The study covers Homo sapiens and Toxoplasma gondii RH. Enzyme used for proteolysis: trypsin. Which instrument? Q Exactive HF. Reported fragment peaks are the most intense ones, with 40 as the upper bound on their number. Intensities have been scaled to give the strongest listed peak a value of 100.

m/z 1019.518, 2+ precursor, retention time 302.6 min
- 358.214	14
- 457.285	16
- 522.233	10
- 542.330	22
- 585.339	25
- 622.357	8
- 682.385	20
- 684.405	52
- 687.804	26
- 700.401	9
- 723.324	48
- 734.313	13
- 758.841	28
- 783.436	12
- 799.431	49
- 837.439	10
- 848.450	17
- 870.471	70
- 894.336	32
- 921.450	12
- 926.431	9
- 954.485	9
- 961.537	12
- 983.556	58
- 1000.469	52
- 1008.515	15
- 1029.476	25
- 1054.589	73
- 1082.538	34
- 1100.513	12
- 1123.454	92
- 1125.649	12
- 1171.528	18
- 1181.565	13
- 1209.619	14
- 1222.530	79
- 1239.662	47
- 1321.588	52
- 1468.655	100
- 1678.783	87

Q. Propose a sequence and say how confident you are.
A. FVLPIFVVTQC(cam)PDSMER [99%]

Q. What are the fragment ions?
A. PIF internal (358.214), b4 (457.285), y4 (522.233), y6 (734.313), y7 (894.336), y9 (1123.454), y10 (1222.530), y11 (1321.588), y12 (1468.655), y14 (1678.783)

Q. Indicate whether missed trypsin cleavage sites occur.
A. Missed cleavages: none.

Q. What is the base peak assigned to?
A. For m/z 1468.655, the assignment is y12: the last 12 residues (FVVTQCPDSMER), charge 1+.

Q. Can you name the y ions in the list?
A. y4, y6, y7, y9, y10, y11, y12 and y14.

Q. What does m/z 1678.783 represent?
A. The peak at m/z 1678.783 comes from y14, that is, the last 14 residues (PIFVVTQCPDSMER), charge 1+.